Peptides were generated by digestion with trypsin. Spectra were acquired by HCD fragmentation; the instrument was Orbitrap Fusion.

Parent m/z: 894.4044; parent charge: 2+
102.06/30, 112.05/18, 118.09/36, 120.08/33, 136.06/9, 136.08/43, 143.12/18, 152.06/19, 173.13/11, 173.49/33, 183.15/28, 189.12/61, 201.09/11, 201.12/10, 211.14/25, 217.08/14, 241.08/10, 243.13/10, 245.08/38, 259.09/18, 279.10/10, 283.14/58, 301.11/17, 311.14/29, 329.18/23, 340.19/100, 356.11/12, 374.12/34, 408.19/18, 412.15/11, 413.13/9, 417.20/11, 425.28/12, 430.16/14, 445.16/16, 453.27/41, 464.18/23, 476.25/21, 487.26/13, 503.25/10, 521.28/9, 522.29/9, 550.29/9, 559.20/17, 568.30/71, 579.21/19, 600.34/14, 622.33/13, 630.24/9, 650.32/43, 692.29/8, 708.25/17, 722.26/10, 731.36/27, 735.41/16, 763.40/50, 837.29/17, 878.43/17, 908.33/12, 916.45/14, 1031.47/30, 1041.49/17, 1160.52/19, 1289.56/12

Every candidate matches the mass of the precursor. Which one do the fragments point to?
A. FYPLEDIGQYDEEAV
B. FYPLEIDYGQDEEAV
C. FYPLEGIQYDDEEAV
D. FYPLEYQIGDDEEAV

Option B, FYPLEIDYGQDEEAV.

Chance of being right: 0.99
Assignments: 102.06 Imm-E, 118.09 y1, 120.08 Imm-F, 136.08 Imm-Y, 189.12 y2, 283.14 a2, 301.11 int(GQD), 311.14 b2, 340.19 int(PLE), 356.11 int(DEE-H2O), 374.12 int(DEE), 408.19 b3, 430.16 int(GQDE), 445.16 int(DEEA), 453.27 int(PLEI), 464.18 int(DYGQ), 503.25 int(YPLE), 521.28 b4, 568.30 int(PLEID), 622.33 a5, 650.32 b5, 731.36 int(PLEIDY), 735.41 a6, 763.40 b6, 878.43 b7, 1041.49 b8